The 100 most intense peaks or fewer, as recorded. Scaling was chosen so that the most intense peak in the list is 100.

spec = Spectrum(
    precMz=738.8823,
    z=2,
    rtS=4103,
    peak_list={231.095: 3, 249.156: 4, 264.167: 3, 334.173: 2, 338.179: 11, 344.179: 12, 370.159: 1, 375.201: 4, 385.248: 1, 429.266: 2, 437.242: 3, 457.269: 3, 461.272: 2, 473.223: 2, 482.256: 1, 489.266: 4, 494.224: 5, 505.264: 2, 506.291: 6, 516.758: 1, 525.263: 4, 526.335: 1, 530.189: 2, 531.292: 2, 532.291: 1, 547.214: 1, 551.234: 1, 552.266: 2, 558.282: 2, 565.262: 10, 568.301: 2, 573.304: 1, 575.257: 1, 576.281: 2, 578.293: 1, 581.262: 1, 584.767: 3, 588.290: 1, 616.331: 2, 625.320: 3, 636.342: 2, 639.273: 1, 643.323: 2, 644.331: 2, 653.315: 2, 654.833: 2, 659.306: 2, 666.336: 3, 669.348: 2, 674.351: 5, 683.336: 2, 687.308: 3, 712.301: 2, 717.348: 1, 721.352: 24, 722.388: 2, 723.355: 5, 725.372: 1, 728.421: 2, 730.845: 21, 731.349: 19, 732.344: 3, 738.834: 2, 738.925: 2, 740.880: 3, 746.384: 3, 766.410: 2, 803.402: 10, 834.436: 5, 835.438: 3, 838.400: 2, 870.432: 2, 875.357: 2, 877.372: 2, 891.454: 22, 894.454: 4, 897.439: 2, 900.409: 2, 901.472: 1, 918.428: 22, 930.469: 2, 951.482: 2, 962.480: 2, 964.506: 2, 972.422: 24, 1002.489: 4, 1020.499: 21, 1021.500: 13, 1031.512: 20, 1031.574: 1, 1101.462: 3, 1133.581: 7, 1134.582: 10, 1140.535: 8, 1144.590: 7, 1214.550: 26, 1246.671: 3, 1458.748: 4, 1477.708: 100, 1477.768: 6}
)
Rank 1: TELLEGIGVASMEK
Certainty: 0.99
Other candidates: none
Calculated mass: 1475.7541 Da
Bond coverage: 8 of 13
Order not fixed by the main ion series: T1-E2, G8-V9, S11-K14
Fragment matches: 231.10 b(2), 344.18 b(3), 429.27 a(4), 457.27 b(4), 494.22 y(4), 558.28 y(11)-H2O^2, 565.26 y(5), 568.30 b(5)-H2O, 625.32 b(6)-H2O, 643.32 b(6), 644.33 b(6)+i, 721.35 y(7), 834.44 y(8), 835.44 y(8)+i, 891.45 y(9), 1002.49 y(10)-H2O, 1020.50 y(10), 1021.50 y(10)+i, 1133.58 y(11), 1246.67 y(12)
Likely co-fragmented peptide: AVYLLDGSQWPTK [z=2] - 334.17 b(3), 531.29 y(4), 746.38 y(6), 803.40 y(7), 918.43 y(8), 1031.51 y(9), 1144.59 y(10)

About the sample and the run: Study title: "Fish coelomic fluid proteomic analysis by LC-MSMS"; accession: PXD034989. Protein digestion was performed with trypsin. The peptides were measured on timsTOF Pro.